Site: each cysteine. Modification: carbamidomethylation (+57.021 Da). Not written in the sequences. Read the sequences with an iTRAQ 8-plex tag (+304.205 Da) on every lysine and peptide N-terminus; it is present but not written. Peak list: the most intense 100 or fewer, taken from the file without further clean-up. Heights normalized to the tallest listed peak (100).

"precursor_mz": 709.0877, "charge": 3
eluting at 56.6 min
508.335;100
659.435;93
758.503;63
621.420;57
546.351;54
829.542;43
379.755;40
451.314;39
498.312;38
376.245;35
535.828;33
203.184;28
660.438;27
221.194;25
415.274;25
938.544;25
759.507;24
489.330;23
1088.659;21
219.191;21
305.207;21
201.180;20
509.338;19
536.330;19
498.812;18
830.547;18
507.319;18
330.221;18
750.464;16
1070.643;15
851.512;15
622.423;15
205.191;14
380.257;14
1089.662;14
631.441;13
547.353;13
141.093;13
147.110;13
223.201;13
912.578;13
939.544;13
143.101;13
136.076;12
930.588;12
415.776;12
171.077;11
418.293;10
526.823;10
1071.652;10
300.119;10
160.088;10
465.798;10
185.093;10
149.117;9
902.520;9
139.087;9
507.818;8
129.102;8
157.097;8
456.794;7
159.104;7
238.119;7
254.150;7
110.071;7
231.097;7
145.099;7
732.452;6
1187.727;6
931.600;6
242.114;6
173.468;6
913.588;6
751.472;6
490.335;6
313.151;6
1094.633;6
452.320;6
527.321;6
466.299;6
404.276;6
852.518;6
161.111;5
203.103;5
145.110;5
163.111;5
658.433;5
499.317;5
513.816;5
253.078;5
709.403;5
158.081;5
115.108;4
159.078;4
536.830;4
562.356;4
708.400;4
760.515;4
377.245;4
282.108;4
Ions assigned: 451.314 y1 +K, 508.335 y2 +G, 621.420 y3 +I, 750.464 y4 +E, 851.512 y5 +T, 938.544 y6 +S, 1094.633 y8 +GV, 376.245 b1 +A, 489.330 b2 +I, 546.351 b3 +G, 659.435 b4 +I, 758.503 b5 +V, 829.542 b6 +A, 930.588 b7 +T, 1088.659 b9 +TG, 1187.727 b10 +V, 732.452 y4-H2O, 912.578 b7-H2O, 1070.643 b9-H2O, 631.441 a4, 129.102 int. GV-CO, 157.097 int. GV, 185.093 int. TT-H2O, 203.103 int. TT, 231.097 int. TE, 115.108 reporter ion, 377.245 b1 isotope, 452.320 y1 isotope, 490.335 b2 isotope, 509.338 y2 isotope, 547.353 b3 isotope, 622.423 y3 isotope, 660.438 b4 isotope, 751.472 y4 isotope, 759.507 b5 isotope, 760.515 b5 2nd isotope, 830.547 b6 isotope, 852.518 y5 isotope, 913.588 b7-H2O isotope, 931.600 b7 isotope, 939.544 y6 isotope, 1071.652 b9-H2O isotope, 1089.662 b9 isotope
Shortlist: {"AIGIVATTGVSTEIGK": "near certain"}
Modified residues: only the fixed ones; Calculated mass: 2124.2615 Da; Mass error: -9.5 ppm; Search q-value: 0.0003; Neutral mass: 2124.241 Da; Order not shown by the fragments: none

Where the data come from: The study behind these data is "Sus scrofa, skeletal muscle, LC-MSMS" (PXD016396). Organism of origin: Sus scrofa domesticus. Sample conditions: run type: fraction series; strain: Duroc x Landrace x Large White crossbred; material: longissimus dorsi skeletal muscle; multiplexed diets: control (1.31% lysine), lysine deficiency (0.83% lysine), lysine rescue, pooled reference; fraction: 8. Proteins were subjected to digestion with trypsin. How were the spectra acquired? On Orbitrap Fusion, using HCD.